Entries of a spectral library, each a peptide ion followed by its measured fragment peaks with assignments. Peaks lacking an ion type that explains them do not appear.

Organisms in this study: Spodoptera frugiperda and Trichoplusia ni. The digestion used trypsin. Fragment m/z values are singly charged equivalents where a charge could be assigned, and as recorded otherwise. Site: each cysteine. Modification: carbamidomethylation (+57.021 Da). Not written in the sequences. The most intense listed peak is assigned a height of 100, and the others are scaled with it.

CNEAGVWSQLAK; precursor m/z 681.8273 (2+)
129.103 6 y_1-H2O
133.043 38 a_1
147.113 23 y_1
159.093 4 immonium W
216.099 7 SQ internal
218.149 18 y_2
244.092 6 NE internal
258.055 18 b_2-NH3
275.081 58 b_2
331.236 8 y_3
376.130 9 a_3
387.098 23 b_3-NH3
402.179 6 WSQ internal
404.125 50 b_3
458.136 7 b_4-NH3
515.158 17 b_5-NH3
546.326 25 y_5
732.404 74 y_6
831.477 22 y_7
888.495 100 y_8
959.526 75 y_9
1070.576 6 y_10-H2O
1088.584 34 y_10
Confidence in the match: 99%